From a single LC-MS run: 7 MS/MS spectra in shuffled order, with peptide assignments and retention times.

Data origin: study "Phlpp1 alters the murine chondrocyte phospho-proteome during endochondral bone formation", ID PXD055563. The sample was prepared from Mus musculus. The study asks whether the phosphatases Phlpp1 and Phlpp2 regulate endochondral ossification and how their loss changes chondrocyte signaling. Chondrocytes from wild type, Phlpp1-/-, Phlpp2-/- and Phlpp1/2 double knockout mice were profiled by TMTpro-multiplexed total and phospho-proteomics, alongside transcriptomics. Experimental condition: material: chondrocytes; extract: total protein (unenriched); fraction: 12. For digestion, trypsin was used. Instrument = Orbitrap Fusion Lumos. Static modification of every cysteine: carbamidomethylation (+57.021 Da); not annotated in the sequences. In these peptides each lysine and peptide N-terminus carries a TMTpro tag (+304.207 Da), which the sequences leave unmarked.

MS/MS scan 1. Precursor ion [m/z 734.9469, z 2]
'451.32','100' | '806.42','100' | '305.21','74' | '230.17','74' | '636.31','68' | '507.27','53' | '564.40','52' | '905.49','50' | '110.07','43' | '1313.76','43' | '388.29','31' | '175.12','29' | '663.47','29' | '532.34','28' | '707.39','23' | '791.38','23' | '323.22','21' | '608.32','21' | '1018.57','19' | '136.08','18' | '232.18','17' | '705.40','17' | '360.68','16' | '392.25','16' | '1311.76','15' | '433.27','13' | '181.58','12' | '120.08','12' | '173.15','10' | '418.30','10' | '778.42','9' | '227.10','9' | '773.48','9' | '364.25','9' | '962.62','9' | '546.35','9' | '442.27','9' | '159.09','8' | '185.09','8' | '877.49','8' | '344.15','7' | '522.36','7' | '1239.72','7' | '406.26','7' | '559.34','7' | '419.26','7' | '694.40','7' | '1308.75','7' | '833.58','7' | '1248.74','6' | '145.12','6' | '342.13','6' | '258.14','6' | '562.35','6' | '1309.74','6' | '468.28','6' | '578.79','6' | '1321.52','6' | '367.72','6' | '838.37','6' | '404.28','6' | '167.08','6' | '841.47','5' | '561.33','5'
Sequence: SDEVAVLK
ID confidence: very high, 98%
Alternative assignments: none
Identified fragments: 305.21 = intact tag, 344.15 = internal DEV, 364.25 = a1, 392.25 = b1, 451.32 = y1, 507.27 = b2, 564.40 = y2, 608.32 = a3, 636.31 = b3, 663.47 = y3, 778.42 = a5, 806.42 = b5, 833.58 = y5, 877.49 = a6, 905.49 = b6, 962.62 = y6, 1018.57 = b7
Eluted at 72.2 min

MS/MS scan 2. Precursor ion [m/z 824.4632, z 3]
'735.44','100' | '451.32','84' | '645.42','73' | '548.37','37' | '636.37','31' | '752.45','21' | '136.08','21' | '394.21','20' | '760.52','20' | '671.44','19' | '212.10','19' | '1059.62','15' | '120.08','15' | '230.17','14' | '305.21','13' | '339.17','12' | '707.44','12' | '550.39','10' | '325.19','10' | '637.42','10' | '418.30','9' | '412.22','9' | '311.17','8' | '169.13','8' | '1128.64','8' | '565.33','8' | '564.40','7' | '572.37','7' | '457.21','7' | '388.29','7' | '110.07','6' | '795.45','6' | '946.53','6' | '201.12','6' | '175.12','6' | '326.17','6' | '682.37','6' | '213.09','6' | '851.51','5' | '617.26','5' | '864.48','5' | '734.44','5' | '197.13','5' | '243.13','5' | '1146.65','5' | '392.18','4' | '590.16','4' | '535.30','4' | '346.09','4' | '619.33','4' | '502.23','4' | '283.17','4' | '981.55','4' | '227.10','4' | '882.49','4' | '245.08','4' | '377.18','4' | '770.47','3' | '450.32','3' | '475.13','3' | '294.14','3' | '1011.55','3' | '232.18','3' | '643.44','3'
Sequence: LM[+15.9949]AVPNLSMLETVDSVK
ID confidence: very high, 99%
Alternative assignments: none
Identified fragments: 169.13 = internal VP-CO, 197.13 = internal VP, 201.12 = internal LS, 212.10 = internal PN, 243.13 = internal LE, 305.21 = intact tag, 311.17 = internal VPN, 325.19 = internal PNL, 412.22 = internal PNLS, 418.30 = b1, 451.32 = y1, 550.39 = y2, 565.33 = b2, 572.37 = b3-CH4SO, 636.37 = b3, 637.42 = y3, 671.44 = b4-CH4SO, 707.44 = a4, 734.44 = y4-H2O, 735.44 = b4, 752.45 = y4, 851.51 = y5, 946.53 = b6, 1059.62 = b7, 1128.64 = b8-H2O, 1146.65 = b8
Eluted at 115.8 min

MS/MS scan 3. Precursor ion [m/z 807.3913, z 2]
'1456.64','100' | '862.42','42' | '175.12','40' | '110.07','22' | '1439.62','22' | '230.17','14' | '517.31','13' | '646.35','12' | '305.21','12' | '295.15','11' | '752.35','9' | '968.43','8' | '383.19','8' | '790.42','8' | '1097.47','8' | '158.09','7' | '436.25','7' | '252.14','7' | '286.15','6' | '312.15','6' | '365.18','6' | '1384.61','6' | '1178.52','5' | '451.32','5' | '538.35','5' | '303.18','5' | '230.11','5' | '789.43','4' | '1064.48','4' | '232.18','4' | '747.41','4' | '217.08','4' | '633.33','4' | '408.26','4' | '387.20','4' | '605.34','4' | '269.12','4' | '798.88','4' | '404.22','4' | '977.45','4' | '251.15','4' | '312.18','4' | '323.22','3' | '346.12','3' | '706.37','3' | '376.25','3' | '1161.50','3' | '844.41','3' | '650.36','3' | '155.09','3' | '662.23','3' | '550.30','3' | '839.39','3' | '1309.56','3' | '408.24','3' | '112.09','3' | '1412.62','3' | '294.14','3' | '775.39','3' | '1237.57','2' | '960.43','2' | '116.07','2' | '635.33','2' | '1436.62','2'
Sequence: MNSDSEELTQR
ID confidence: very high, 99%
Alternative assignments: none
Identified fragments: 112.09 = Imm-R-NH3, 158.09 = y1-NH3, 175.12 = y1, 286.15 = y2-NH3, 303.18 = y2, 305.21 = intact tag, 346.12 = internal SEE, 387.20 = y3-NH3, 404.22 = y3, 408.26 = a1, 436.25 = b1, 517.31 = y4, 550.30 = b2, 646.35 = y5, 752.35 = b4, 775.39 = y6, 798.88 = prec-NH3++, 839.39 = b5, 844.41 = y7-H2O, 862.42 = y7, 960.43 = y8-NH3, 968.43 = b6, 977.45 = y8, 1064.48 = y9, 1097.47 = b7, 1161.50 = y10-NH3, 1178.52 = y10
Eluted at 46.3 min

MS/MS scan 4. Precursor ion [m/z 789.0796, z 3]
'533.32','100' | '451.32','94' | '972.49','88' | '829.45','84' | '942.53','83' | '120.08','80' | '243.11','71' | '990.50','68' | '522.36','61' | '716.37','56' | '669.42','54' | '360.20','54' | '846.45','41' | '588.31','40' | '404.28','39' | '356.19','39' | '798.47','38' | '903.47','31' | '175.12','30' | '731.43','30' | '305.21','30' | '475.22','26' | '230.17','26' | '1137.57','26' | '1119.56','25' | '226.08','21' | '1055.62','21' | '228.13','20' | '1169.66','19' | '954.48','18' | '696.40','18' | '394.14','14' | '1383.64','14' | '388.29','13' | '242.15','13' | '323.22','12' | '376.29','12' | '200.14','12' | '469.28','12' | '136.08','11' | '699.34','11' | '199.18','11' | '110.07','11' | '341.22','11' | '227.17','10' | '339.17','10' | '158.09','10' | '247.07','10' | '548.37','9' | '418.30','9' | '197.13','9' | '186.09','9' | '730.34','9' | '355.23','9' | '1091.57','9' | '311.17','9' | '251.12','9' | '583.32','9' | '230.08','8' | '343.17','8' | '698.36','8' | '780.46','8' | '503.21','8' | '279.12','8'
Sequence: VEPTDGSFMDAIEFAK
ID confidence: very high, 99%
Alternative assignments: none
Identified fragments: 120.08 = Imm-F, 247.07 = internal MD, 305.21 = intact tag, 376.29 = a1, 394.14 = internal FMD, 404.28 = b1, 451.32 = y1, 522.36 = y2, 533.32 = b2, 669.42 = y3, 731.43 = b4, 780.46 = y4-H2O, 798.47 = y4, 846.45 = b5, 903.47 = b6, 972.49 = b7-H2O, 990.50 = b7, 1119.56 = b8-H2O, 1137.57 = b8, 1383.64 = b10
Eluted at 112.0 min

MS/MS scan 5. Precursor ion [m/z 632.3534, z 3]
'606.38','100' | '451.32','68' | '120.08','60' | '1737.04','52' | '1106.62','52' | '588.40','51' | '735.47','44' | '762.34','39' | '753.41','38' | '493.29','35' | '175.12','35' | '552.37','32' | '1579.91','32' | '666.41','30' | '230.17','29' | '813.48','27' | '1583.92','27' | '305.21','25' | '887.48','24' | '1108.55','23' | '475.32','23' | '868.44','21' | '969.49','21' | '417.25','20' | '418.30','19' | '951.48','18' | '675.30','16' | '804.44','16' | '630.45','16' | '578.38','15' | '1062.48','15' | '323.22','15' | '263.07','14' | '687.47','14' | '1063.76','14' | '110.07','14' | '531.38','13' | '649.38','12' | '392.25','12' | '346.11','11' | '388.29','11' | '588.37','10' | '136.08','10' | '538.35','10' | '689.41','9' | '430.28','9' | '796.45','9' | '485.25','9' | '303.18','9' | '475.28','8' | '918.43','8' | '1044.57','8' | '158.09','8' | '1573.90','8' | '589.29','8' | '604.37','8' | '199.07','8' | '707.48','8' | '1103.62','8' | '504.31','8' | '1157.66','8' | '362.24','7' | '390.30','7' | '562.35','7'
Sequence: STLM[+15.9949]DTLFNTK
ID confidence: very high, 99%
Alternative assignments: none
Identified fragments: 120.08 = Imm-F, 305.21 = intact tag, 392.25 = b1, 451.32 = y1, 475.28 = b2-H2O, 493.29 = b2, 552.37 = y2, 578.38 = a3, 588.37 = b3-H2O, 606.38 = b3, 649.38 = y3-NH3, 666.41 = y3, 689.41 = b4-CH4SO, 753.41 = b4, 796.45 = y4-NH3, 804.44 = b5-CH4SO, 813.48 = y4, 868.44 = b5, 951.48 = b6-H2O, 969.49 = b6
Eluted at 90.5 min

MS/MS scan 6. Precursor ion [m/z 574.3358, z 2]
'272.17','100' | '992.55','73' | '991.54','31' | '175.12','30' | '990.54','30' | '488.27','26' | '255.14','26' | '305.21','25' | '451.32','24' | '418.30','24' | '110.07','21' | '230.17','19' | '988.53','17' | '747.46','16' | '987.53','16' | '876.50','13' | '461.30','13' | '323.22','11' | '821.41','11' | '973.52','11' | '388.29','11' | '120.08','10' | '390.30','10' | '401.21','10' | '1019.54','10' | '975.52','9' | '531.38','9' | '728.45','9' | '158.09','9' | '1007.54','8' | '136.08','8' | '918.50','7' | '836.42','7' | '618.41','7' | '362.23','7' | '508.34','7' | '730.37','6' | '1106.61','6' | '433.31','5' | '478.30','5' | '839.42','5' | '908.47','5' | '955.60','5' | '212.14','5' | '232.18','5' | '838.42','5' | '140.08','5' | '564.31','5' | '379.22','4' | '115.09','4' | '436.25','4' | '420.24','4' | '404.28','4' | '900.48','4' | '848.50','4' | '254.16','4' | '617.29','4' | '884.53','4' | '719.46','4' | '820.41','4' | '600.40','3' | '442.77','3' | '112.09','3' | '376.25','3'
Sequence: ILSEEPR
ID confidence: very high, 99%
Alternative assignments: none
Identified fragments: 112.09 = Imm-R-NH3, 158.09 = y1-NH3, 175.12 = y1, 254.16 = y2-H2O, 255.14 = y2-NH3, 272.17 = y2, 305.21 = intact tag, 390.30 = a1, 401.21 = y3, 418.30 = b1, 531.38 = b2, 600.40 = b3-H2O, 617.29 = y5, 618.41 = b3, 719.46 = a4, 730.37 = y6, 747.46 = b4, 848.50 = a5, 876.50 = b5
Eluted at 60.4 min

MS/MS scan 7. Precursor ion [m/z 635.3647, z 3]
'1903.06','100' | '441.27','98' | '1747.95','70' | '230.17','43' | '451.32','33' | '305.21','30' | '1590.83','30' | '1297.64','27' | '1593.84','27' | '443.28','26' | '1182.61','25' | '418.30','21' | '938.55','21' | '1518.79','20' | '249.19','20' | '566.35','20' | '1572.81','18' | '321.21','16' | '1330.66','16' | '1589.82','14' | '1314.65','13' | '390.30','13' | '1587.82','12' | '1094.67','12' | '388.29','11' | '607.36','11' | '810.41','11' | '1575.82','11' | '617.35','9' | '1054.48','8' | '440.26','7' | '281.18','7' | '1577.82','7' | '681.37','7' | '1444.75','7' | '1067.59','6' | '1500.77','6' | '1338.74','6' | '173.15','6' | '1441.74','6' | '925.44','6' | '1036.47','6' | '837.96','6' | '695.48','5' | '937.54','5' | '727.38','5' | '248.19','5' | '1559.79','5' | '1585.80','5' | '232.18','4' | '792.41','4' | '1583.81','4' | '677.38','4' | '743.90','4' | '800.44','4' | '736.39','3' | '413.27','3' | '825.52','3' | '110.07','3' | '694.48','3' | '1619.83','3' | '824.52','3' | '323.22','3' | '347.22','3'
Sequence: IKEDEDDK
ID confidence: very high, 99%
Alternative assignments: none
Identified fragments: 305.21 = intact tag, 390.30 = a1, 418.30 = b1, 451.32 = y1, 566.35 = y2, 681.37 = y3, 727.38 = b7++, 743.90 = y7++, 792.41 = y4-H2O, 810.41 = y4, 925.44 = y5, 1036.47 = y6-H2O, 1054.48 = y6, 1094.67 = b4, 1338.74 = b6
Eluted at 50.7 min